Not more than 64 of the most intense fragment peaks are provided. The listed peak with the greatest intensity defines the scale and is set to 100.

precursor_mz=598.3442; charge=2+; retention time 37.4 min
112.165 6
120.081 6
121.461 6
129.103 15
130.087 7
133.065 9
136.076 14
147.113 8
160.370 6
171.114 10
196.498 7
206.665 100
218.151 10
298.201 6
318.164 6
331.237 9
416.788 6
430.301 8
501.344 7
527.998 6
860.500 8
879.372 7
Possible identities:
  IGTYM[Oxidation]LAVLAK, 99%
Modifications: oxidation on M5
Monoisotopic mass: 1194.6682 Da
Error: +4.7 ppm
Explained intensity: 33%
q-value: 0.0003
Protein: Putative methylthioribose-1-phosphate isomerase (PF1349, Q8U178)
Location: 259-269
Observed mass: 1194.674 Da
Fragment ions:
y1-H2O+: 129.10
y1-NH3+: 130.09
imm(Y): 136.08
y1+: 147.11
b2+: 171.11
y2+: 218.15
y3+: 331.24
y4+: 430.30
y5+: 501.34

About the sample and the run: Sample origin: Pyrococcus furiosus. The peptides result from digestion with trypsin. Acquisition was done on Q Exactive HF.